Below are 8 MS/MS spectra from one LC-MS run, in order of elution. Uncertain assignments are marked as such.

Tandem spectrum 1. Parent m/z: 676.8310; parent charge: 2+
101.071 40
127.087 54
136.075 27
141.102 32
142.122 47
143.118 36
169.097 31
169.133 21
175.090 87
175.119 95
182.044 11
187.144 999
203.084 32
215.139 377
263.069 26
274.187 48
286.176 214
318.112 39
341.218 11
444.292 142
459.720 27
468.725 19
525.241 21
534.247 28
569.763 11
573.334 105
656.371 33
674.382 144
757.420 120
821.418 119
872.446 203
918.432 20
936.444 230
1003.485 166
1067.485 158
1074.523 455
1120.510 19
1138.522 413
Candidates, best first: {"TIAMDM[+15.9949]SE[+14.0157]GLVR": 0.55}
Matched peaks: AM-CO internal 175.09 | y(1) 175.12 | a(2) 187.14 | AM internal 203.08 | b(2) 215.14 | DM[+15.9949] internal 263.07 | y(2) 274.19 | b(3) 286.18 | AMD internal 318.11 | y(4) 444.29 | y(8)-H2O++ 459.72 | y(8)++ 468.73 | y(9)-H2O++ 525.24 | y(9)++ 534.25 | y(10)++ 569.76 | y(6)-H2O 656.37 | y(6) 674.38 | y(7)-CH4SO 757.42 | y(7) 821.42 | y(8)-CH4SO 872.45 | y(8)-H2O 918.43 | y(8) 936.44 | y(9)-CH4SO 1003.49 | y(9) 1067.49 | y(10)-CH4SO 1074.52 | y(10)-H2O 1120.51 | y(10) 1138.52

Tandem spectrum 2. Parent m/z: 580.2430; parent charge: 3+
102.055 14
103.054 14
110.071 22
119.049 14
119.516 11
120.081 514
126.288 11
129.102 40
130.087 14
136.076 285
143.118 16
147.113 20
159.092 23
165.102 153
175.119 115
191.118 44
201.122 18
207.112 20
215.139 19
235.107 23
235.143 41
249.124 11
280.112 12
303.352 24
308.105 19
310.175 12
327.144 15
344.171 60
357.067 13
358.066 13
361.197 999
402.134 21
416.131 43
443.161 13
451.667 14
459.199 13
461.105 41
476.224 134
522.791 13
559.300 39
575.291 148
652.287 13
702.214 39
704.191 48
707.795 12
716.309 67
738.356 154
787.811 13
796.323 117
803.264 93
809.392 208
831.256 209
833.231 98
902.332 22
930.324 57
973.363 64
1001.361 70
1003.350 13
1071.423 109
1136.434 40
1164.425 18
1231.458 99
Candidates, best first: {"FC[+57.0215]EENEVAYVDWR + a sodium ion in place of a proton (+21.982 Da) (site open)": 0.90}
Matched peaks: E immonium 102.06 | F immonium 120.08 | Y immonium 136.08 | W immonium 159.09 | y(1) 175.12 | AY-CO internal 207.11 | AY internal 235.11 | a(2) 280.11 | b(2) 308.11 | y(2)-NH3 344.17 | y(2) 361.20 | y(3)-NH3 459.20 | y(3) 476.22 | y(4) 575.29 | b(5) 702.21 | y(11)-NH3++ 707.80 | y(11)++ 716.31 | y(5) 738.36 | y(12)-NH3++ 787.81 | y(12)++ 796.32 | a(6) 803.26 | y(6) 809.39 | b(6) 831.26 | a(7) 902.33 | b(7) 930.32 | a(8) 973.36 | b(8) 1001.36 | a(9) 1136.43 | b(9) 1164.43

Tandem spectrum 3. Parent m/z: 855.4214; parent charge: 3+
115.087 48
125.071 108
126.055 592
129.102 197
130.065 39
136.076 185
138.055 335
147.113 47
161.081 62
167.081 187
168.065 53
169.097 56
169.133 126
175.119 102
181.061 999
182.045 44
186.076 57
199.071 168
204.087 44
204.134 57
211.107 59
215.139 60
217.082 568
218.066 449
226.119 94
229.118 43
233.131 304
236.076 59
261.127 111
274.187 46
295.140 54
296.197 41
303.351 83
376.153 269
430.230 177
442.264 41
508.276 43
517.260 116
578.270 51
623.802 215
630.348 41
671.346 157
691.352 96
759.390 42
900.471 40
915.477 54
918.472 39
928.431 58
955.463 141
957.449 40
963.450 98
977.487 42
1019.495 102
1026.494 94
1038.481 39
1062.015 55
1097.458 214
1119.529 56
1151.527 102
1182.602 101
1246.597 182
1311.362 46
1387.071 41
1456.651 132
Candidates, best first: {"ITIGPVGYMPQ[+0.9840]SAPSM[+15.9949]GVELSPEGK isolated at M+2": 0.85}
Formula: C112H180N26O38S2
Matched intensity: 18%
Bond coverage: 9 of 24
Matched peaks: y(1)-H2O 129.10 | Y immonium 136.08 | y(1) 147.11 | y(2) 204.13 | b(2) 215.14 | y(4) 430.23 | y(5) 517.26 | y(12)++ 623.80 | y(6) 630.35 | y(7) 759.39 | y(9) 915.48 | y(12)-CH4SO 1182.60 | y(12) 1246.60

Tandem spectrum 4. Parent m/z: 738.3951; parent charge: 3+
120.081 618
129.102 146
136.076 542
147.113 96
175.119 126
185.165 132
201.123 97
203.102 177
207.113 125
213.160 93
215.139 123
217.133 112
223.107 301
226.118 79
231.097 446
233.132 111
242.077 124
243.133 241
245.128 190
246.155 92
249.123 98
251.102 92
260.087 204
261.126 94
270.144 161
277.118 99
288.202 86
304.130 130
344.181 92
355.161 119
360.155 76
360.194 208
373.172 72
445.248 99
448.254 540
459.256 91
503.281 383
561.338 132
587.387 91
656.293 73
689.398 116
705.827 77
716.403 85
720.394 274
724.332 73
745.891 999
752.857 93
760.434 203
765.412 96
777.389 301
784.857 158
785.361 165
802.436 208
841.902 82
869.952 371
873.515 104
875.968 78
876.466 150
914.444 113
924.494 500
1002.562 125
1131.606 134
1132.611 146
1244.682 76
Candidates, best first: {"VLM[+15.9949]IPSDPNDDKNIILELR isolated at M+2": 0.65}
Matched peaks: y(1) 175.12 | a(2) 185.17 | b(2) 213.16 | y(2) 288.20 | b(3) 360.19 | y(12)++ 720.39 | y(15)++ 869.95

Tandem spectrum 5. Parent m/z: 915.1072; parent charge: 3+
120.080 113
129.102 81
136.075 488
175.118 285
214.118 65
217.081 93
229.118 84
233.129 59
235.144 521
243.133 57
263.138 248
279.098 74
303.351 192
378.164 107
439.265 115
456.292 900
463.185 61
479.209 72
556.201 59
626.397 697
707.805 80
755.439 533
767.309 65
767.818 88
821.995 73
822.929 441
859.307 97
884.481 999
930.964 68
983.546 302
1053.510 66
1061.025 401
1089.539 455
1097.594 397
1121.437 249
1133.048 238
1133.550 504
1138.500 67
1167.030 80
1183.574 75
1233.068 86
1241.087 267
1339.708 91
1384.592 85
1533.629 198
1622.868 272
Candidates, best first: {"VYDTSGPYTDPTVEINVDEGIPAIR, carrying a sodium ion in place of a proton (+21.982 Da) at an undetermined site": 0.40}
Matched peaks: Y immonium 136.08 | y(1) 175.12 | NV internal 214.12 | DT internal 217.08 | VE internal 229.12 | a(2) 235.14 | EI internal 243.13 | b(2) 263.14 | YD internal 279.10 | b(3) 378.16 | y(4)-NH3 439.27 | y(4) 456.29 | b(4) 479.21 | y(6) 626.40 | y(7) 755.44 | y(17)++ 930.96 | y(19)++ 1061.03 | y(20)++ 1089.54 | b(10) 1121.44 | y(21)++ 1133.05 | y(21)++ M+1 1133.55 | y(22)++ 1183.57 | y(23)++ 1241.09 | y(15) 1622.87

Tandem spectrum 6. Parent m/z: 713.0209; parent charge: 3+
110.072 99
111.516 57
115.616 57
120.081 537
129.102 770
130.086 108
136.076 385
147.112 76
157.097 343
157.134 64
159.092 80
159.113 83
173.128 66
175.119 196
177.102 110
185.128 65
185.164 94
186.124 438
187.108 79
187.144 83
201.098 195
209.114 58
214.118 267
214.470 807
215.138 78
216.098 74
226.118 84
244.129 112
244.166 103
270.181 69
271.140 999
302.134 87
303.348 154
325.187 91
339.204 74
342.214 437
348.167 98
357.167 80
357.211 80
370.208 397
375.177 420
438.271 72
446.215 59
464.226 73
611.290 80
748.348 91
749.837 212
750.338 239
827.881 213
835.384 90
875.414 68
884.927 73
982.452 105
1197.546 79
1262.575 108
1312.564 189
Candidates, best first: {"GVNVIGVSVDSQFSHFAW[+31.9898]R": 0.85}
Formula: C96H141N27O29
Mass error: +0.9 ppm
Matched intensity: 69%
Bond coverage: 13 of 18
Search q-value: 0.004
Matched peaks: H immonium 110.07 | F immonium 120.08 | a(2) 129.10 | b(2) 157.10 | W immonium 159.09 | VS-CO internal 159.11 | y(1) 175.12 | VN-CO internal 186.12 | VS internal 187.11 | VN internal 214.12 | SQ internal 216.10 | GVS-H2O internal 226.12 | GVS internal 244.13 | VIG internal 270.18 | b(3) 271.14 | SVD internal 302.13 | a(4) 342.21 | IGVS internal 357.21 | b(4) 370.21 | y(2)-H2O 375.18 | y(3)-H2O 446.22 | y(3) 464.23 | y(4) 611.29 | y(5) 748.35 | y(12)++ 749.84 | y(12)++ M+1 750.34 | y(14)++ 827.88 | y(6) 835.38 | y(15)-H2O++ 875.41 | y(7) 982.45 | y(9) 1197.55 | y(10) 1312.56

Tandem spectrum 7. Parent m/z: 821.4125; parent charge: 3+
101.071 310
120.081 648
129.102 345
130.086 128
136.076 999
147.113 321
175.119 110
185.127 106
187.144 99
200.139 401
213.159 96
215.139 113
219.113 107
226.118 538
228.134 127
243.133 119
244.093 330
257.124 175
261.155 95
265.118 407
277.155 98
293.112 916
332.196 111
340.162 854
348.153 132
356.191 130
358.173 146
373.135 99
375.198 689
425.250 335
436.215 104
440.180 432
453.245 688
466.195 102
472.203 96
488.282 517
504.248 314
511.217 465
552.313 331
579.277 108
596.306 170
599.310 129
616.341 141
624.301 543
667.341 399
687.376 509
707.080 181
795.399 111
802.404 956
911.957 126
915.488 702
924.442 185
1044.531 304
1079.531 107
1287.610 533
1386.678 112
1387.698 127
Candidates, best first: none found

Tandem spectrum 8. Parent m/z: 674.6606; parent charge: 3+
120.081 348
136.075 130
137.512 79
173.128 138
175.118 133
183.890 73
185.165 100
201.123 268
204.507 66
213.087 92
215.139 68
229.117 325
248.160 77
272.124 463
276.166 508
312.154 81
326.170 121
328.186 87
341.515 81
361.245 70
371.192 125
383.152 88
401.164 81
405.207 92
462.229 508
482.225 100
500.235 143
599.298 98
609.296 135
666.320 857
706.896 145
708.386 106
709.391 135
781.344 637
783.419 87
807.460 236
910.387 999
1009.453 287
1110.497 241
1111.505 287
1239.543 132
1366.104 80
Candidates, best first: {"GDLVEVALDTVEDGFGETR": 0.98}
Formula: C86H136N22O34
Mass error: +0.5 ppm
Matched intensity: 67%
Bond coverage: 10 of 18
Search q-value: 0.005
Matched peaks: F immonium 120.08 | TV-CO internal 173.13 | y(1) 175.12 | TV internal 201.12 | DL internal 229.12 | y(2) 276.17 | DLV internal 328.19 | VEDG internal 401.16 | y(3) 405.21 | y(4) 462.23 | y(5) 609.30 | y(6) 666.32 | y(7) 781.34 | y(8) 910.39 | y(9) 1009.45 | y(10) 1110.50 | y(10) M+1 1111.51

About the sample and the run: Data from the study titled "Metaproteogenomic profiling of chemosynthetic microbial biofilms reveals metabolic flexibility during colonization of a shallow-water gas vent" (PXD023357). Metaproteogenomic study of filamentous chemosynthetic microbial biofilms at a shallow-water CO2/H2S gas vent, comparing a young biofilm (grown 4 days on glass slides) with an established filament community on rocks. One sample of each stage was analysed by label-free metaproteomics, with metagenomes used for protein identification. Recorded for this sample: organism: microbial mat metagenome (Epsilon- and Gammaproteobacteria); material: filamentous microbial biofilm; setting: shallow-water marine gas vent, about 3 m depth; extract: total protein, Laemmli buffer and urea, in-gel trypsin digest; method: label-free nanoLC-MS/MS, C18, Q Exactive HF, data-dependent acquisition. Proteins were proteolysed with trypsin.